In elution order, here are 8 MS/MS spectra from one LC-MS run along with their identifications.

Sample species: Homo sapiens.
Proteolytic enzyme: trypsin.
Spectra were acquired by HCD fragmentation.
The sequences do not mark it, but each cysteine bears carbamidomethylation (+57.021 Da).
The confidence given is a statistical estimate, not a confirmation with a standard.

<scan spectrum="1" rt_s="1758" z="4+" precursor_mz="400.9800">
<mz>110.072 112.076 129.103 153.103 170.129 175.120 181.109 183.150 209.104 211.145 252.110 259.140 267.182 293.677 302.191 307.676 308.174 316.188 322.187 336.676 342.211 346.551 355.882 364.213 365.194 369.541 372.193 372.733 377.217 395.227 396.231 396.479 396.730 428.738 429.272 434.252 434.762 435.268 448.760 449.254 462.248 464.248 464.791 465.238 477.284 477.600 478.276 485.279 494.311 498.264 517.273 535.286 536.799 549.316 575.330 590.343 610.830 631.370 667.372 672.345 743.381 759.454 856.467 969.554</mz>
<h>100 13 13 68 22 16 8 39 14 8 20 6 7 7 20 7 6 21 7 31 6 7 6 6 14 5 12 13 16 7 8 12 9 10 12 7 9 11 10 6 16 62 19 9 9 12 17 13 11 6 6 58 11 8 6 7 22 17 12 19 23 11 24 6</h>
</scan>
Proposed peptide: [Acetyl]-KPIGGHILAHASTTR [high, 99%]
Explained intensity: 62%
Bonds covered: 12 of 14
From protein: Meiotic recombination protein DMC1/LIM15 homolog (DMC1, Q14565)
Protein positions: 286-300
Taxon: Homo sapiens
Assigned peaks:
| m/z | ion |
|---|---|
| 175.120 | y1 |
| 377.217 | y3 |
| 464.248 | y4 |
| 535.286 | y5 |
| 672.345 | y6 |
| 336.676 | y6++ |
| 743.381 | y7 |
| 372.193 | y7++ |
| 856.467 | y8 |
| 428.738 | y8++ |
| 969.554 | y9 |
| 485.279 | y9++ |
| 369.541 | y10+++ |
| 610.830 | y12++ |
| 667.372 | y13++ |
| 477.600 | y14+++ |
| 259.140 | y2-NH3 |
| 517.273 | y5-H2O |
| 477.284 | b5-H2O |
| 307.676 | b6-H2O++ |
| 364.213 | b7-H2O++ |
| 396.479 | precursor-H2O++++ |
| 181.109 | int. AH-CO |
| 183.150 | int. PI-CO |
| 209.104 | int. AH |
| 211.145 | int. PI |
| 252.110 | int. GGH |
| 308.174 | int. GHI |
| 322.187 | int. LAH |
| 365.194 | int. IGGH |
| 462.248 | int. PIGGH |
| 575.330 | int. PIGGHI |
| 110.072 | immonium H |
| 396.730 | precursor-H2O++++ 13C |

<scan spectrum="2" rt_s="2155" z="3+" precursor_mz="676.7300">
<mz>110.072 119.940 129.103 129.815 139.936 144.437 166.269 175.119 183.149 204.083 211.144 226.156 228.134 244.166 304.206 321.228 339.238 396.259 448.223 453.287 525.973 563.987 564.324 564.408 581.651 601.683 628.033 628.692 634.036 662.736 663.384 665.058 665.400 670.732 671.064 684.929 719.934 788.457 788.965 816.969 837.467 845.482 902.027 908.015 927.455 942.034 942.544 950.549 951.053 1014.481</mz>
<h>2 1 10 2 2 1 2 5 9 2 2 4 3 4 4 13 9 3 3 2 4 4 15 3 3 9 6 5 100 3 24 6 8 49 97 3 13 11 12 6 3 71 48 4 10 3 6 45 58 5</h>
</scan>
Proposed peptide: KPIGGHILAHASTTRISLR [fairly high, 90%]
Explained intensity: 84%
Bonds covered: 8 of 18
From protein: Meiotic recombination protein DMC1/LIM15 homolog (DMC1, Q14565)
Protein positions: 286-304
Taxon: Homo sapiens
Assigned peaks:
| m/z | ion |
|---|---|
| 175.119 | y1 |
| 663.384 | y12++ |
| 719.934 | y13++ |
| 788.457 | y14++ |
| 816.969 | y15++ |
| 845.482 | y16++ |
| 563.987 | y16+++ |
| 902.027 | y17++ |
| 601.683 | y17+++ |
| 950.549 | y18++ |
| 634.036 | y18+++ |
| 226.156 | b2 |
| 339.238 | b3 |
| 396.259 | b4 |
| 453.287 | b5 |
| 942.034 | y18-NH3++ |
| 321.228 | b3-H2O |
| 670.732 | precursor-H2O+++ |
| 671.064 | precursor-NH3+++ |
| 183.149 | int. PI-CO |
| 211.144 | int. PI |
| 228.134 | int. IGG |
| 110.072 | immonium H |
| 788.965 | y14++ 13C |
| 951.053 | y18++ 13C |

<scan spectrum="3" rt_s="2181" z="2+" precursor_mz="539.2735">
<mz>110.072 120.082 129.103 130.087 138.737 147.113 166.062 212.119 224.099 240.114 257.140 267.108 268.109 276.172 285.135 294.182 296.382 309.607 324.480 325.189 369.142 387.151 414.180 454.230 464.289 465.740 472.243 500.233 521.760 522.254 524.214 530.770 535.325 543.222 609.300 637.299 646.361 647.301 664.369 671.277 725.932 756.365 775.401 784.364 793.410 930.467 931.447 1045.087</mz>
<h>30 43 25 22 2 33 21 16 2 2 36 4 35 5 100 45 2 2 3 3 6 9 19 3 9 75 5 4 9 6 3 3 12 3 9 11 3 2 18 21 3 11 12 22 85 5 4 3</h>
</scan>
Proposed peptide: FHEEAGIFK [high, 99%]
Explained intensity: 80%
Bonds covered: 8 of 8
From protein: Meiotic recombination protein DMC1/LIM15 homolog (DMC1, Q14565)
Protein positions: 210-218
Taxon: Homo sapiens
Assigned peaks:
| m/z | ion |
|---|---|
| 147.113 | y1 |
| 294.182 | y2 |
| 464.289 | y4 |
| 535.325 | y5 |
| 664.369 | y6 |
| 793.410 | y7 |
| 930.467 | y8 |
| 465.740 | y8++ |
| 285.135 | b2 |
| 414.180 | b3 |
| 543.222 | b4 |
| 671.277 | b6 |
| 784.364 | b7 |
| 129.103 | y1-H2O |
| 130.087 | y1-NH3 |
| 276.172 | y2-H2O |
| 646.361 | y6-H2O |
| 775.401 | y7-H2O |
| 257.140 | a2 |
| 756.365 | a7 |
| 267.108 | int. HE |
| 387.151 | int. EEAG |
| 110.072 | immonium H |
| 120.082 | immonium F |

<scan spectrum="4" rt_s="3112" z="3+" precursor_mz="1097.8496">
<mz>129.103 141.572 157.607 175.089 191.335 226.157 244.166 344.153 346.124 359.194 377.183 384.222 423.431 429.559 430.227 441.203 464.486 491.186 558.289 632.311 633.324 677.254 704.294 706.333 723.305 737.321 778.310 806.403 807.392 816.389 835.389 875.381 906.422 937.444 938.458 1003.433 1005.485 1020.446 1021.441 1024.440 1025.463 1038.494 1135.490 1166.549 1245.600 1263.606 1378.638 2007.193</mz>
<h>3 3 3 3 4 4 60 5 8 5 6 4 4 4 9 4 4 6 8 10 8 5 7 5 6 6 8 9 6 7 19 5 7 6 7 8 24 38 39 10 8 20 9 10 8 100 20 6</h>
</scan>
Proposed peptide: ISEEYNVAVFVTNQM[Oxidation]TADPGATMTFQADPK [fairly high, 90%]
Explained intensity: 63%
Bonds covered: 13 of 29
From protein: Meiotic recombination protein DMC1/LIM15 homolog (DMC1, Q14565)
Protein positions: 256-285
Taxon: Homo sapiens
Assigned peaks:
| m/z | ion |
|---|---|
| 244.166 | y2 |
| 359.194 | y3 |
| 430.227 | y4 |
| 558.289 | y5 |
| 806.403 | y7 |
| 937.444 | y8 |
| 1038.494 | y9 |
| 1166.549 | y11 |
| 1263.606 | y12 |
| 632.311 | y12++ |
| 1378.638 | y13 |
| 835.389 | b7 |
| 906.422 | b8 |
| 1005.485 | b9 |
| 129.103 | y1-H2O |
| 226.157 | y2-H2O |
| 1245.600 | y12-H2O |
| 1135.490 | y21-NH3++ |
| 441.203 | b4-H2O |
| 807.392 | a7 |
| 346.124 | int. SEE |
| 377.183 | int. YNV |
| 384.222 | int. NVAV |

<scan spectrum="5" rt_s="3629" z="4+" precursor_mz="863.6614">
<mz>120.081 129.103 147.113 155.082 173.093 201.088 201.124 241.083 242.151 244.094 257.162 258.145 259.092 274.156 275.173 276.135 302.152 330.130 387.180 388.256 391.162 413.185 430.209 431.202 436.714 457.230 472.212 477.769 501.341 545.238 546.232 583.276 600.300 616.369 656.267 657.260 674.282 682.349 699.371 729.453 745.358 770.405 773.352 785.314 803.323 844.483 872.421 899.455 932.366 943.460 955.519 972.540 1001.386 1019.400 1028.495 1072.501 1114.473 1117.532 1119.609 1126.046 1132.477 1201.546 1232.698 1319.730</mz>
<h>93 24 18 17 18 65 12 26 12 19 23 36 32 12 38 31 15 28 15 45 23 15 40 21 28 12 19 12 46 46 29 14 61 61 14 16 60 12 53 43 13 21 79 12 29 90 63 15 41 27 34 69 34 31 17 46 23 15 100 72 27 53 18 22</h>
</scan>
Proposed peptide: [Acetyl]-MKEDQVVAEEPGFQDEEESLFQDIDLLQK [high, 99%]
Explained intensity: 80%
Bonds covered: 19 of 28
From protein: Meiotic recombination protein DMC1/LIM15 homolog (DMC1, Q14565)
Protein positions: 1-29
Taxon: Homo sapiens
Assigned peaks:
| m/z | ion |
|---|---|
| 147.113 | y1 |
| 275.173 | y2 |
| 388.256 | y3 |
| 501.341 | y4 |
| 616.369 | y5 |
| 729.453 | y6 |
| 844.483 | y7 |
| 972.540 | y8 |
| 1119.609 | y9 |
| 1232.698 | y10 |
| 1319.730 | y11 |
| 1126.046 | y19++ |
| 302.152 | b2 |
| 431.202 | b3 |
| 674.282 | b5 |
| 773.352 | b6 |
| 387.180 | b6++ |
| 872.421 | b7 |
| 436.714 | b7++ |
| 943.460 | b8 |
| 1072.501 | b9 |
| 1201.546 | b10 |
| 129.103 | y1-H2O |
| 257.162 | y2-H2O |
| 258.145 | y2-NH3 |
| 955.519 | y8-NH3 |
| 477.769 | y8-H2O++ |
| 1117.532 | y19-NH3++ |
| 413.185 | b3-H2O |
| 656.267 | b5-H2O |
| 657.260 | b5-NH3 |
| 274.156 | a2 |
| 745.358 | a6 |
| 155.082 | int. PG |
| 173.093 | int. AE-CO |
| 201.088 | int. AE |
| 201.124 | int. SL |
| 241.083 | int. EE-H2O |
| 242.151 | int. LQ |
| 244.094 | int. DQ |
| 259.092 | int. EE |
| 276.135 | int. FQ |
| 330.130 | int. AEE |
| 391.162 | int. FQD |
| 430.209 | int. PGFQ |
| 457.230 | int. DIDL |
| 545.238 | int. PGFQD |
| 120.081 | immonium F |

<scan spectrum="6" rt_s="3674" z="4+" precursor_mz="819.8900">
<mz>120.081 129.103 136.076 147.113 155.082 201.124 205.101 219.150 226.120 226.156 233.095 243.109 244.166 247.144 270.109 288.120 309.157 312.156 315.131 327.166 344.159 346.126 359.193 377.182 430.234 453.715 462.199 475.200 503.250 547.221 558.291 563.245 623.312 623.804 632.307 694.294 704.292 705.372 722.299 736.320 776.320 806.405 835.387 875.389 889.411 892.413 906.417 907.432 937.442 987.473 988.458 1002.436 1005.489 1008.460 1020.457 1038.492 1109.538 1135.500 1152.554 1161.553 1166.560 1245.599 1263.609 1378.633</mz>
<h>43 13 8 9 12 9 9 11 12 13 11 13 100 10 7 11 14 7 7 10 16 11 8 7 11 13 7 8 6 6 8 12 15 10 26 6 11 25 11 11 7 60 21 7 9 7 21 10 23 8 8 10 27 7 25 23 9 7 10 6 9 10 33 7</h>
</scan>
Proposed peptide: ISEEYNVAVFVTNQMTADPGATMTFQADPK at M+1 [fairly high, 85%]; else none of these [very low, 15%]
Explained intensity: 76%
Bonds covered: 18 of 29
From protein: Meiotic recombination protein DMC1/LIM15 homolog (DMC1, Q14565)
Protein positions: 256-285
Taxon: Homo sapiens
Assigned peaks:
| m/z | ion |
|---|---|
| 147.113 | y1 |
| 244.166 | y2 |
| 359.193 | y3 |
| 430.234 | y4 |
| 558.291 | y5 |
| 806.405 | y7 |
| 937.442 | y8 |
| 1038.492 | y9 |
| 1109.538 | y10 |
| 1166.560 | y11 |
| 1263.609 | y12 |
| 632.307 | y12++ |
| 1378.633 | y13 |
| 201.124 | b2 |
| 736.320 | b6 |
| 835.387 | b7 |
| 906.417 | b8 |
| 1005.489 | b9 |
| 1152.554 | b10 |
| 129.103 | y1-H2O |
| 226.156 | y2-H2O |
| 1245.599 | y12-H2O |
| 312.156 | b3-H2O |
| 987.473 | b9-H2O |
| 988.458 | b9-NH3 |
| 155.082 | int. PG |
| 205.101 | int. MT-CO |
| 219.150 | int. VF-CO |
| 226.120 | int. PGA |
| 233.095 | int. MT |
| 243.109 | int. NQ |
| 247.144 | int. VF |
| 270.109 | int. DPG |
| 288.120 | int. TAD |
| 315.131 | int. QAD |
| 327.166 | int. PGAT |
| 344.159 | int. TNQ |
| 346.126 | int. SEE |
| 377.182 | int. YNV |
| 462.199 | int. FQAD |
| 475.200 | int. TNQM |
| 120.081 | immonium F |
| 136.076 | immonium Y |

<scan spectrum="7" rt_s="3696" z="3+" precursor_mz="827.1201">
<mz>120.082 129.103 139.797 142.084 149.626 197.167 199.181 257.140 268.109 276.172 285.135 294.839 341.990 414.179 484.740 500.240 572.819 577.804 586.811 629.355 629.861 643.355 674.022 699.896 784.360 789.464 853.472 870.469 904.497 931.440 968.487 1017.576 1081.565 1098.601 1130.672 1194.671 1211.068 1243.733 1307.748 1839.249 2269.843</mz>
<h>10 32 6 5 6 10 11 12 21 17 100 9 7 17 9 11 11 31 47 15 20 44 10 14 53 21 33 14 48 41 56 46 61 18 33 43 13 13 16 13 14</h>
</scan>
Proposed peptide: FHEEAGIFKLLIIDSIM[Oxidation]ALFR [fairly high, 90%]
Explained intensity: 71%
Bonds covered: 9 of 20
From protein: Meiotic recombination protein DMC1/LIM15 homolog (DMC1, Q14565)
Protein positions: 210-230
Taxon: Homo sapiens
Assigned peaks:
| m/z | ion |
|---|---|
| 853.472 | y7 |
| 968.487 | y8 |
| 484.740 | y8++ |
| 1081.565 | y9 |
| 1194.671 | y10 |
| 1307.748 | y11 |
| 285.135 | b2 |
| 414.179 | b3 |
| 784.360 | b7 |
| 931.440 | b8 |
| 586.811 | b10++ |
| 643.355 | b11++ |
| 699.896 | b12++ |
| 789.464 | y7-CH4SO |
| 904.497 | y8-CH4SO |
| 1017.576 | y9-CH4SO |
| 577.804 | b10-H2O++ |
| 257.140 | a2 |
| 276.172 | int. FK |
| 120.082 | immonium F |

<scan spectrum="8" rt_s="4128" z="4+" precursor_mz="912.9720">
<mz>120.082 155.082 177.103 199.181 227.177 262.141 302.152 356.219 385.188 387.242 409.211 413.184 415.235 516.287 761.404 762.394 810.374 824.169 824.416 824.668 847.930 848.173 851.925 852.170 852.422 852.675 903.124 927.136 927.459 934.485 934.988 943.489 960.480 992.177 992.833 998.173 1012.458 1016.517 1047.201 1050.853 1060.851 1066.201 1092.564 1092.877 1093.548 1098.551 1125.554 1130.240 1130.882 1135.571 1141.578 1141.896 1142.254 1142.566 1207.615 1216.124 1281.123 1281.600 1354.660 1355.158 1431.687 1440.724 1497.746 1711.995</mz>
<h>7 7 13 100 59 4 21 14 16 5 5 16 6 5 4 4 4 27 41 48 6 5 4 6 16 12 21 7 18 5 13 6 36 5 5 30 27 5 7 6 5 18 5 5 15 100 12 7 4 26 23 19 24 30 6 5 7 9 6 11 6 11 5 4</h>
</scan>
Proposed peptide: LIEPGFLTAFEYSEKRKMVFHITTGSQEFDK [fairly high, 90%]
Explained intensity: 63%
Bonds covered: 13 of 30
From protein: Meiotic recombination protein DMC1/LIM15 homolog (DMC1, Q14565)
Protein positions: 80-110
Taxon: Homo sapiens
Assigned peaks:
| m/z | ion |
|---|---|
| 262.141 | y2 |
| 409.211 | y3 |
| 810.374 | y7 |
| 1012.458 | y9 |
| 1125.554 | y10 |
| 1216.124 | y20++ |
| 903.124 | y22+++ |
| 960.480 | y24+++ |
| 998.173 | y25+++ |
| 1047.201 | y26+++ |
| 1066.201 | y27+++ |
| 1098.551 | y28+++ |
| 824.169 | y28++++ |
| 1141.578 | y29+++ |
| 227.177 | b2 |
| 356.219 | b3 |
| 1207.615 | y20-NH3++ |
| 1431.687 | y24-NH3++ |
| 199.181 | a2 |
| 155.082 | int. PG |
| 302.152 | int. PGF |
| 415.235 | int. PGFL |
| 516.287 | int. PGFLT |
| 120.082 | immonium F |
| 824.416 | y28++++ 13C |
| 824.668 | y28++++ 13C2 |